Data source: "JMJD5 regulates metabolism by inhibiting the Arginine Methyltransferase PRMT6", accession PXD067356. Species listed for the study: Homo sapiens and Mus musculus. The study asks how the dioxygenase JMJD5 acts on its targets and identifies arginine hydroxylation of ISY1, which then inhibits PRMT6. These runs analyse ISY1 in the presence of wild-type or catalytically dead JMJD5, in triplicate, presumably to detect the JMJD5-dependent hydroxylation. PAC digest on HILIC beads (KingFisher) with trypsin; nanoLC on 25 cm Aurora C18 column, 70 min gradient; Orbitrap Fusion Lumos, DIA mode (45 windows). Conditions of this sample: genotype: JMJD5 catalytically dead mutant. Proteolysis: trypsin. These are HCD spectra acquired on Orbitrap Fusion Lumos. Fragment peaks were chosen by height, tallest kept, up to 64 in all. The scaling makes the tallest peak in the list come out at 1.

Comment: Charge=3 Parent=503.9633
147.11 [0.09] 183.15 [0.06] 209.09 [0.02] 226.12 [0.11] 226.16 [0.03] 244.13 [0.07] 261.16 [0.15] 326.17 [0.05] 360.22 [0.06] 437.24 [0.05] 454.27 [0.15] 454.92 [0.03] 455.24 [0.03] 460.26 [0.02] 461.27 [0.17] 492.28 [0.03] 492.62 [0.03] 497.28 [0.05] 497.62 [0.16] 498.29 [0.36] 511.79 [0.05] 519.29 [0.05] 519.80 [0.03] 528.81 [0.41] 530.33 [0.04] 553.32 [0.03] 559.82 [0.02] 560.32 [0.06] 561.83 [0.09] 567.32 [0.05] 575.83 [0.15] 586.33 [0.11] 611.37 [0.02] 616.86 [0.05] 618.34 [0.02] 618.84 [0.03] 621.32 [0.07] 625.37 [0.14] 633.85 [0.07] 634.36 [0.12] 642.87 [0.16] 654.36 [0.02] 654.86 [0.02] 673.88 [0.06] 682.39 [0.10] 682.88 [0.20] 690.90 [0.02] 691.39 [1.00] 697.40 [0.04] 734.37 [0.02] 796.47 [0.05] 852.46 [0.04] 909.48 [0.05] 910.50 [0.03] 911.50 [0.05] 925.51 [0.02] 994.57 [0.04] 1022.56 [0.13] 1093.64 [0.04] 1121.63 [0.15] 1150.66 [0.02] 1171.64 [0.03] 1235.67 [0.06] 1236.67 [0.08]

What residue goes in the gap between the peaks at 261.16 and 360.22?
A difference of 99.06 is observed; it matches valine (V), residue mass 99.07.

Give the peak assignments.
147.11 [y1], 226.16 [b2], 244.13 [y2-17], 261.16 [y2], 326.17 [int(PID)], 360.22 [y3], 437.24 [b4-17], 454.27 [b4], 461.27 [y12^3], 498.29 [p-17^3], 519.29 [b9^2], 519.80 [y9-18^2], 528.81 [y9^2], 530.33 [y5], 567.32 [b10-17^2], 575.83 [b10^2], 586.33 [y10^2], 616.86 [b11-17^2], 625.37 [b11^2], 634.36 [y11-17^2], 642.87 [y11^2], 673.88 [b12-17^2], 682.39 [b12^2], 682.88 [y12-17^2], 691.39 [y12^2], 1150.66 [b10], 1171.64 [y10]

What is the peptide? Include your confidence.
KPIDQRLEGIVNK
Match confidence: confident, 99%